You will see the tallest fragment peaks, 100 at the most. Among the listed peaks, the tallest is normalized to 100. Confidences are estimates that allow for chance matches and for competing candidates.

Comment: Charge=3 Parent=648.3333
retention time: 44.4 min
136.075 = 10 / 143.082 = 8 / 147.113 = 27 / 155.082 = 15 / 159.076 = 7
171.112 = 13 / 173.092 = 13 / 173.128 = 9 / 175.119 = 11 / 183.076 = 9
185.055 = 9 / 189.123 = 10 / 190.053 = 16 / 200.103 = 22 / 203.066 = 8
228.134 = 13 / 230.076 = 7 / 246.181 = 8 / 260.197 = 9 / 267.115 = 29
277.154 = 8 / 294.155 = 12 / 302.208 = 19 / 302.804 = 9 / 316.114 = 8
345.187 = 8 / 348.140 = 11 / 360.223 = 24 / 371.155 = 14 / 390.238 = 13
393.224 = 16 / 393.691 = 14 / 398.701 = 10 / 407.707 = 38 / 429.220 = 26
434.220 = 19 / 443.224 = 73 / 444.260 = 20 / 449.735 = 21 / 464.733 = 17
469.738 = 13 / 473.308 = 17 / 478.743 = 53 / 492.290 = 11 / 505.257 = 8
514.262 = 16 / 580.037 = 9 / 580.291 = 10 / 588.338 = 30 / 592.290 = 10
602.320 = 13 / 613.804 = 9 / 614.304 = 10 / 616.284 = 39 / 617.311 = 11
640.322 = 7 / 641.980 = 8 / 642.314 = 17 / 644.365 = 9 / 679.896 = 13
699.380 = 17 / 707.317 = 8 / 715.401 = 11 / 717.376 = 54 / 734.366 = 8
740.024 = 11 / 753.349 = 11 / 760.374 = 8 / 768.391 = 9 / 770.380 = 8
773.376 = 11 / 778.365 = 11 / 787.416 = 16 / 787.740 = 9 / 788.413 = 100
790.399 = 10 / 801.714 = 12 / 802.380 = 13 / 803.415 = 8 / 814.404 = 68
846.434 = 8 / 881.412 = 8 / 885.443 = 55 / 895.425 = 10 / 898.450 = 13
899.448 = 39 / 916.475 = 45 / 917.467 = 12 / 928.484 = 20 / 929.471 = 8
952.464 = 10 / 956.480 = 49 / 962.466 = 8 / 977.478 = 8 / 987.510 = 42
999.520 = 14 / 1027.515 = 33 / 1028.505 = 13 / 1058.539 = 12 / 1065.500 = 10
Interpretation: STRVPGTDAAAQAEDLNVK, 99%
Mods: none; Chemical formula: C80H135N25O31; Error: +1.3 ppm; Matched intensity: 59%; Precursor neutral mass: 1941.978 Da
Marked peaks: int AA = 143.082, y1 = 147.113, int PG = 155.082, int GT = 159.076, int AQ = 200.103, int LN = 228.134, y2 = 246.181, int AED = 316.114, b3 = 345.187, y3 = 360.223, int PGTD = 371.155, b8-H2O²⁺ = 398.701, b8²⁺ = 407.707, b9-H2O²⁺ = 434.220, b9²⁺ = 443.224, b4 = 444.260, y8-H2O²⁺ = 449.735, b10-H2O²⁺ = 469.738, y4 = 473.308, b10²⁺ = 478.743, b11-H2O²⁺ = 505.257, b11²⁺ = 514.262, y5 = 588.338, b13²⁺ = 613.804, b13²⁺ 13C = 614.304, b7 = 699.380, y6 = 717.376, y7 = 788.413, b8 = 814.404, b9 = 885.443, y8-NH3 = 899.448, y8 = 916.475, y18²⁺ = 928.484, b10 = 956.480, y9 = 987.510, a11 = 999.520, b11 = 1027.515, y10 = 1058.539

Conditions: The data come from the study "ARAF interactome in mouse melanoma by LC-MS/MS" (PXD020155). This sample is of Mus musculus origin. Sample conditions: strain: NRAS-mutated mouse melanoma cells; material: cultured melanoma cells; medium: HAM F-12 with 10% fetal bovine serum; extract: anti-ARAF immunoprecipitation, on-bead tryptic digest. The digestion used trypsin. Instrument: Q Exactive HF-X (fragmentation by HCD).